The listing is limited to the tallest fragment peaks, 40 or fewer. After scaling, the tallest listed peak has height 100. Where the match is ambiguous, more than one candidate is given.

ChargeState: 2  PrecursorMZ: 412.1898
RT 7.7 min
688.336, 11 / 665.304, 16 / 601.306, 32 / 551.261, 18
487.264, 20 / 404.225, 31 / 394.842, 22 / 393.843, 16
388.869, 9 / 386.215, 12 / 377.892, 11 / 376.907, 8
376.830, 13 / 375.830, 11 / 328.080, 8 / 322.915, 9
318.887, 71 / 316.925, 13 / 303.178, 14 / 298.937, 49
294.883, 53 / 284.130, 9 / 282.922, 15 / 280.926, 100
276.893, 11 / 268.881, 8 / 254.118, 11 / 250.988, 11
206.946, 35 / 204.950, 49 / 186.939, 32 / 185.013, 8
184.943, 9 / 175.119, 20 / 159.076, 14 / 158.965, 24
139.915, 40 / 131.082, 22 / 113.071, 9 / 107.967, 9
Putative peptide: ASNM[+15.9949]TQR [confident]
Modifications: oxidation on M4; Formula: C30H54N12O13S; Error: -0.4 ppm; Explained intensity: 24%; Bonds covered: 5 of 6; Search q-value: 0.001; From protein: Lipopolysaccharide-responsive and beige-like anchor protein (Lrba, Q9ESE1); Position in protein: 2201-2207
Fragment ions:
- 175.119: y1
- 303.178: y2
- 404.225: y3
- 551.261: y4
- 665.304: y5
- 159.076: b2
- 386.215: y3-H2O
- 487.264: y4-CH4SO
- 601.306: y5-CH4SO
- 688.336: y6-CH4SO
- 131.082: a2

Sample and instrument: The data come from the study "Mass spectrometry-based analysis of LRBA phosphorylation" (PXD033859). Sample species: Mus musculus. Sample details: strain: HEK293T; extract: trypsin digest. The peptides result from digestion with trypsin. The experiment used Orbitrap Fusion Lumos as its mass spectrometer.